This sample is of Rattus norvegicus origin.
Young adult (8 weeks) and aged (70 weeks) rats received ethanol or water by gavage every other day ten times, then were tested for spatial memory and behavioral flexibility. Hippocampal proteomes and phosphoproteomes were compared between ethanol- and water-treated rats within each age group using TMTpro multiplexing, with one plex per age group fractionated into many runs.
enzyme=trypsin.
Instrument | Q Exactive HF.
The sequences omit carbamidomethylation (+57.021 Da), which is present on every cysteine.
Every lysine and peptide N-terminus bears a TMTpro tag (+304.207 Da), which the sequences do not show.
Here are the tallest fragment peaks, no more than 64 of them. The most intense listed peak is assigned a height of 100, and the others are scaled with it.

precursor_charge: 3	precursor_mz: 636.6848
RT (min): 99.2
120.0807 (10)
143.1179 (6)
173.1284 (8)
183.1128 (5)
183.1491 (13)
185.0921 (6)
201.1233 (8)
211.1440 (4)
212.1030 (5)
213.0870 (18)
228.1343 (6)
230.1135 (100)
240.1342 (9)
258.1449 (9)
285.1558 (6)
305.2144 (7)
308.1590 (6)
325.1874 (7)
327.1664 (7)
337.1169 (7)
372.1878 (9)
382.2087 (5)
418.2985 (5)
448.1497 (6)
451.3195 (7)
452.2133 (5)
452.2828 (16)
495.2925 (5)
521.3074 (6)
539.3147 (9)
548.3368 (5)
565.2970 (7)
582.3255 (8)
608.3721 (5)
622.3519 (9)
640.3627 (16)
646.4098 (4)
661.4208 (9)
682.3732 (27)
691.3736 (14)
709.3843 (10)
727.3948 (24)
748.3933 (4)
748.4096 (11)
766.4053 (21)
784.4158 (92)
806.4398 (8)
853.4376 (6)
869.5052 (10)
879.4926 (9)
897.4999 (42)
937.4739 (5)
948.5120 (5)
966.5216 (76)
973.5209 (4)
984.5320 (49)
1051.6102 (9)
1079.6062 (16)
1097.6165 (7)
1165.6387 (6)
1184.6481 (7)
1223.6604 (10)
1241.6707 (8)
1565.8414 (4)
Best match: FSTSGLSISGLNPLPN
Assignment confidence: very strong
Precursor mass error: +0.0 ppm; Share of listed intensity explained: 77%; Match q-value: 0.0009; Species: Rattus norvegicus; Residues whose order the peaks leave open: L11-P13, P15-N16
Labelled peaks: 230.11 -> y2+, 452.28 -> b1+, 539.31 -> b2+, 640.36 -> b3+, 727.39 -> b4+, 784.42 -> b5+, 897.50 -> b6+, 984.53 -> b7+, 1097.62 -> b8+, 1184.65 -> b9+, 1241.67 -> b10+, 1565.84 -> b13+, 212.10 -> y2-H2O+, 213.09 -> y2-NH3+, 325.19 -> y3-H2O+, 521.31 -> b2-H2O+, 622.35 -> b3-H2O+, 709.38 -> b4-H2O+, 766.41 -> b5-H2O+, 879.49 -> b6-H2O+, 966.52 -> b7-H2O+, 1079.61 -> b8-H2O+, 1223.66 -> b10-H2O+, 869.51 -> a6+, 173.13 -> internal LS-CO, 183.11 -> internal LS-H2O, 183.15 -> internal PL-CO, 201.12 -> internal LS, 211.14 -> internal PL, 228.13 -> internal LN, 240.13 -> internal SGL-H2O, 258.14 -> internal SGL, 285.16 -> internal GLN, 372.19 -> internal SGLN, 382.21 -> internal GLNP, 120.08 -> imm(F), 305.21 -> tag ion